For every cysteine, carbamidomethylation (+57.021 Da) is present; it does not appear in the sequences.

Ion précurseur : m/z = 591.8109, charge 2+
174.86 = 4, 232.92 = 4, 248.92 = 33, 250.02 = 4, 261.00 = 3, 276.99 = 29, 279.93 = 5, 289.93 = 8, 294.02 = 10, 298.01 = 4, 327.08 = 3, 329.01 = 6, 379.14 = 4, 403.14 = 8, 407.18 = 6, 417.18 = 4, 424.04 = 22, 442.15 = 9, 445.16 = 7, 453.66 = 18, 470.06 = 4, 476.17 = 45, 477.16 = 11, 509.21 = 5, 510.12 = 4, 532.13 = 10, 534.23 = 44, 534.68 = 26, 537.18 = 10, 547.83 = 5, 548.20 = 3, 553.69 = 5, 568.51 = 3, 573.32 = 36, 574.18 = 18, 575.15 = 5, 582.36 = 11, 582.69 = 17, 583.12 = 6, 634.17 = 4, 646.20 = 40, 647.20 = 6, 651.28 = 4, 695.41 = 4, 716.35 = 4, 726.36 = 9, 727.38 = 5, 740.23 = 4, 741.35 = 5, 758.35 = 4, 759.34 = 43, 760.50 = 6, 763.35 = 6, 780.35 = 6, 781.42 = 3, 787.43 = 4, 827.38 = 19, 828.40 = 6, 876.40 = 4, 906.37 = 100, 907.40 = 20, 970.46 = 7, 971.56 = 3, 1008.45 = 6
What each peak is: 289.93 y2 +DR; 403.14 y3 +I; 532.13 y4 +E; 646.20 y5 +N; 759.34 y6 +L; 906.37 y7 +F; 453.66 y7(2+); 276.99 b2 +YL; 424.04 b3 +F; 537.18 b4 +L; 651.28 b5 +N; 780.35 b6 +E; 1008.45 b8 +ID; 741.35 y6-18; 634.17 b5-17; 763.35 b6-17; 876.40 b7-17; 248.92 a2; 509.21 a4; 582.69 precursor-18(2+); 647.20 y5 M+1; 760.50 y6 M+1; 781.42 b6 M+1; 907.40 y7 M+1
Assignment: YLFLNEIDR 0.99
Modified residues: none | Error: -0.7 ppm | Share of listed intensity explained: 53% | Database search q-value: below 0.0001 | Precursor neutral mass: 1181.607 Da

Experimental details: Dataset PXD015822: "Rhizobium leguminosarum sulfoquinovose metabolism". Taxon: Rhizobium cf. leguminosarum. Recorded for this sample: material: whole cell lysate; treatment: sulfoquinovose. Protein cleavage by trypsin. Fragmentation: CID; instrument: LTQ Orbitrap Elite. MS2 resolution: low (0.5 m/z tolerance).